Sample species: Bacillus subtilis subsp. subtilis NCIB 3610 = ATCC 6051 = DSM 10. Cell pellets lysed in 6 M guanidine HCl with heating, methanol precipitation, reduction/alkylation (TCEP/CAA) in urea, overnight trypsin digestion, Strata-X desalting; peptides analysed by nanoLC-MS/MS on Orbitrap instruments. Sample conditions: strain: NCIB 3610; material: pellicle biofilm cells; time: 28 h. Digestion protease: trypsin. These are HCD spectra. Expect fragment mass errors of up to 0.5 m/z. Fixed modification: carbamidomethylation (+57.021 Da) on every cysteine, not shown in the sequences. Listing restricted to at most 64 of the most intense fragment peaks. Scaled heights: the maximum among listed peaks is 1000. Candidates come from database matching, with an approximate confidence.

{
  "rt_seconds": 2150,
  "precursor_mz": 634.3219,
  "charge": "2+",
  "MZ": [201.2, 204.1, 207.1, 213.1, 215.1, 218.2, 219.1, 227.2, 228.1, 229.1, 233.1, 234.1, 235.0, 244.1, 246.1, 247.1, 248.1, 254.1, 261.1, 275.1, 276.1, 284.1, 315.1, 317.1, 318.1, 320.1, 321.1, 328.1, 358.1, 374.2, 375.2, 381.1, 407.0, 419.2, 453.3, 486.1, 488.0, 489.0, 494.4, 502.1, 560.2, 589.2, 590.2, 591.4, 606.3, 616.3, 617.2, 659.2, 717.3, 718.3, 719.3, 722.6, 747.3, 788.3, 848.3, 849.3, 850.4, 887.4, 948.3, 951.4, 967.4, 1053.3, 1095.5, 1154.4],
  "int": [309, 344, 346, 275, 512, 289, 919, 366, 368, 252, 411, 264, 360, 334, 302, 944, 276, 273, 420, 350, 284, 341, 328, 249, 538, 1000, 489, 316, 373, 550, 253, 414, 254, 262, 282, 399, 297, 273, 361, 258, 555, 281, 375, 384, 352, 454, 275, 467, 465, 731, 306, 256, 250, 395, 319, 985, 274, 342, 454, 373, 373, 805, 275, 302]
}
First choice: TAFVMGASQ[Deamidated]GIGK
Est. probability: 90%
Calculated mass: 1266.6278 Da; Explained intensity: 26%; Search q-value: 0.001; Measured neutral mass: 1266.629 Da; Order not shown by the fragments: T1-A2, G6-A7, S8-Q9, G12-K13
Ion assignments: 204.1 -> y2, 317.1 -> y3, 320.1 -> b3, 374.2 -> y4, 419.2 -> b4, 589.2 -> b6-H2O, 590.2 -> y6, 718.3 -> y8, 719.3 -> y8 isotope, 747.3 -> b8-H2O, 849.3 -> y9, 850.4 -> y9 isotope, 948.3 -> y10, 951.4 -> b10, 1095.5 -> y11